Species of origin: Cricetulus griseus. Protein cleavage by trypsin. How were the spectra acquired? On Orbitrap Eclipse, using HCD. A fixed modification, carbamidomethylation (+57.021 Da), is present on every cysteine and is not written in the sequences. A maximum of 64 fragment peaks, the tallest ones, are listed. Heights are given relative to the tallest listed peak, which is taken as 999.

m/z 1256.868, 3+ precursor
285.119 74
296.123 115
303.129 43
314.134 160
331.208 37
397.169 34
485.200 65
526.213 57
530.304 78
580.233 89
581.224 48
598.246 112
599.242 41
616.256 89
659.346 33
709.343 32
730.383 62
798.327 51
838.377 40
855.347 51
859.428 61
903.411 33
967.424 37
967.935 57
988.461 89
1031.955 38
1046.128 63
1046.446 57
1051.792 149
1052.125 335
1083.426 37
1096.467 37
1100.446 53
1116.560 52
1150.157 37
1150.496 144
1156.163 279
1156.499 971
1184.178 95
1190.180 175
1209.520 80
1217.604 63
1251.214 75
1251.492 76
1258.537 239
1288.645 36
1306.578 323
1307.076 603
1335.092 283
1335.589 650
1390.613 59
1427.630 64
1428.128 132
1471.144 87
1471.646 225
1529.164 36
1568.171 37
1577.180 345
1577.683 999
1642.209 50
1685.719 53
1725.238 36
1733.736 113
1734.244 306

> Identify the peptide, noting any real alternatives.
- NSTPSEPDSGQGPPPEEEEEEEEATKEEAEAQGVR, very strong

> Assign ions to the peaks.
b3-H2O 285.119
int PSE-H2O 296.123
b3 303.129
int PSE 314.134
y3 331.208
int PDSGQ 485.200
int PSEPD 526.213
y5 530.304
b6-H2O 598.246
b6 616.256
y6 659.346
y13²⁺ 709.343
y7 730.383
y8 859.428
y17²⁺ 967.424
y9 988.461
y18²⁺ 1031.955
b11-NH3 1083.426
y19²⁺ 1096.467
b11 1100.446
y10 1116.560
y32³⁺ 1156.163
y32³⁺ iso1 1156.499
y21²⁺ 1209.520
y11 1217.604
prec-NH3³⁺ 1251.214
y12 1288.645
y23²⁺ 1306.578
y23²⁺ iso1 1307.076
y24²⁺ 1335.092
y24²⁺ iso1 1335.589
y25-NH3²⁺ 1390.613
y26²⁺ 1427.630
y26²⁺ iso1 1428.128
y27²⁺ 1471.144
y27²⁺ iso1 1471.646
y29-H2O²⁺ 1568.171
y29²⁺ 1577.180
b16 1577.683
y32-NH3²⁺ 1725.238
y32²⁺ 1733.736
y32²⁺ iso1 1734.244